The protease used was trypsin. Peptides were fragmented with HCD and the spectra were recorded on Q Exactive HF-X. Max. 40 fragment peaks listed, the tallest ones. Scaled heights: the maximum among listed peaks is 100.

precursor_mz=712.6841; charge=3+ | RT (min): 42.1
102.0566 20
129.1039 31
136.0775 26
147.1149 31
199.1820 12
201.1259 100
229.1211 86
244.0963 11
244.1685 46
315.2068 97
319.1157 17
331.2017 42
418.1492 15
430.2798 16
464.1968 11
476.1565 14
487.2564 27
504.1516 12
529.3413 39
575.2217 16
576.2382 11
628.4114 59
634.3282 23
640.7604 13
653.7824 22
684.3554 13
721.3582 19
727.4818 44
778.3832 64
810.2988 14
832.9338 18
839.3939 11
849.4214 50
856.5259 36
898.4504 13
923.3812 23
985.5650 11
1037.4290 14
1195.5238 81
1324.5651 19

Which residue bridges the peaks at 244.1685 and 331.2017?
The difference is 87.0332, which corresponds to serine (S), residue mass 87.0320.

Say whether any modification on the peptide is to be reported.
Yes, it carries carbamidomethylation on C5.

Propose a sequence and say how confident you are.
{"YYHEC(+57.02)GLNNEEVVVVSPK": 0.99}

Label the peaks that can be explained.
102.0566 E immonium
129.1039 y1-H2O
136.0775 Y immonium
147.1149 y1
244.1685 y2
331.2017 y3
464.1968 b3
529.3413 y5
576.2382 b9++
628.4114 y6
640.7604 b10++
727.4818 y7
810.2988 b6
856.5259 y8
923.3812 b7
985.5650 y9
1037.4290 b8